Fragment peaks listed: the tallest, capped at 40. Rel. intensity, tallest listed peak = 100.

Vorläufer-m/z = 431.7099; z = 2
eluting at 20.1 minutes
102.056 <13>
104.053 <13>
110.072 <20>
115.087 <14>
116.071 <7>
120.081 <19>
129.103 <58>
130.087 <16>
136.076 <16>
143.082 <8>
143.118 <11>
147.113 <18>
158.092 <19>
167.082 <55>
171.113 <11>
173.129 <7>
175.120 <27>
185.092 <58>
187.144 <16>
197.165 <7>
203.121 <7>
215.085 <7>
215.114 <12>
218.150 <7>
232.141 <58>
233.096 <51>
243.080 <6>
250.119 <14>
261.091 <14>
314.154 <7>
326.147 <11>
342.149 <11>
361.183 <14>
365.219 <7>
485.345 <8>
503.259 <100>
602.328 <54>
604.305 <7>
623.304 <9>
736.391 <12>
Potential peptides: {"EMVAAEGR": 0.99}
Elemental formula: C34H59N11O13S; Precursor error: +4.4 ppm; Residues the ladder does not order: E1-M2
Matched peaks:
ion	m/z
a1	102.056
M immonium	104.053
internal AA-CO	115.087
internal AA	143.082
internal VA-CO	143.118
y1-NH3	158.092
internal VA	171.113
y1	175.120
y2-NH3	215.114
y2	232.141
a2	233.096
b2-H2O	243.080
b2	261.091
b3-H2O	342.149
y3	361.183
y5	503.259
y6	602.328

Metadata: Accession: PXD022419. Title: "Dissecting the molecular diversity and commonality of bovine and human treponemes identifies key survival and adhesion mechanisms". Conditions of this sample: material: cell pellet. Peptides were generated by digestion with trypsin. The spectra were recorded on Q Exactive.